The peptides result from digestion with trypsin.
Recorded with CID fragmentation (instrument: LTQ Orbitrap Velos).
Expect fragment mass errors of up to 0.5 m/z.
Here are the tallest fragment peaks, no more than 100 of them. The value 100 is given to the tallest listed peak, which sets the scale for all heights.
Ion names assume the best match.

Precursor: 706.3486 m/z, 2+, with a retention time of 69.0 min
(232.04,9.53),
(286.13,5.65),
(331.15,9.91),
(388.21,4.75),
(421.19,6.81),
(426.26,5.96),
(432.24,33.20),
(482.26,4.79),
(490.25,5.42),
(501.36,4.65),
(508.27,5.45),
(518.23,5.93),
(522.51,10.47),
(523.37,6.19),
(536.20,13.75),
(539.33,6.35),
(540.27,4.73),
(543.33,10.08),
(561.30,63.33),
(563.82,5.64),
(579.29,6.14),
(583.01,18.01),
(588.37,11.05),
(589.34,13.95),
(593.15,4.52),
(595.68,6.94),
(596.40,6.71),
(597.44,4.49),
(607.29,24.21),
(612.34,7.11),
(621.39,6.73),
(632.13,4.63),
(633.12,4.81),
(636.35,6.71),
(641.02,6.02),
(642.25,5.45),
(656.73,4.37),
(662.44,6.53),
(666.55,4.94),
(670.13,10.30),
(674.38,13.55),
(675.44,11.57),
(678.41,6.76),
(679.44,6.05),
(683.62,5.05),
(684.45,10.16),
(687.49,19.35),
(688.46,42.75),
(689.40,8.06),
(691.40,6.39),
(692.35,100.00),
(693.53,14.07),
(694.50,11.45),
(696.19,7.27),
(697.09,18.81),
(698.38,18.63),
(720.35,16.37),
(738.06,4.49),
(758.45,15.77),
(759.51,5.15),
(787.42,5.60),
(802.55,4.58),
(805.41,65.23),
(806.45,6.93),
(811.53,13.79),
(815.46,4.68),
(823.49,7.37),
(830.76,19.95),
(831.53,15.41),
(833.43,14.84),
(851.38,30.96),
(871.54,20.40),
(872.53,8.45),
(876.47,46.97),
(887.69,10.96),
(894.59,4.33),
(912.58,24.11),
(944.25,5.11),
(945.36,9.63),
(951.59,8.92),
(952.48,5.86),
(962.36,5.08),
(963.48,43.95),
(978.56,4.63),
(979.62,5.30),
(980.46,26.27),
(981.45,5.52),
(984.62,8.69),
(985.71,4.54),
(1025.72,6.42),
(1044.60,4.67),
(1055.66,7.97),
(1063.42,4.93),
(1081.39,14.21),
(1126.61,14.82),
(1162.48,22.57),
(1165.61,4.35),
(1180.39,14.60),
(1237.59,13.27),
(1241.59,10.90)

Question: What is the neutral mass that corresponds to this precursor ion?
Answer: Using (m/z − 1.00728) × 2, the mass is 1410.683 Da.

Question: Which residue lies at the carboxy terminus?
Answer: Arginine [R].

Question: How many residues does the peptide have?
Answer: Length: 13 residues.

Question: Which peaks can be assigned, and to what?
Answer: 232.04 y_2 +GR, 331.15 y_3 +V, 432.24 y_4 +T, 561.30 y_5 +E, 692.35 y_6 +M, 805.41 y_7 +L, 876.47 y_8 +A, 963.48 y_9 +S, 482.26 y_9 2+, 1126.61 y_10 +Y, 563.82 y_10 2+, 1241.59 y_11 +D, 286.13 b_3 +GLD, 536.20 b_5 +YS, 607.29 b_6 +A, 720.35 b_7 +L, 851.38 b_8 +M, 980.46 b_9 +E, 1081.39 b_10 +T, 1237.59 b_12 +VG, 543.33 y_5-H2O, 787.42 y_7-H2O, 518.23 b_5-H2O, 589.34 b_6-H2O, 833.43 b_8-H2O, 962.36 b_9-H2O, 1063.42 b_10-H2O, 1162.48 b_11-H2O, 421.19 a_4, 508.27 a_5, 579.29 a_6, 693.53 y_6 iso1, 806.45 y_7 iso1, 981.45 b_9 iso1

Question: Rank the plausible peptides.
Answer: GLDYSALMETVGR (confidence 0.99)

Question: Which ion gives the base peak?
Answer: You are looking at y_6 at m/z 692.35, which corresponds to the last 6 residues (METVGR), charge 1+.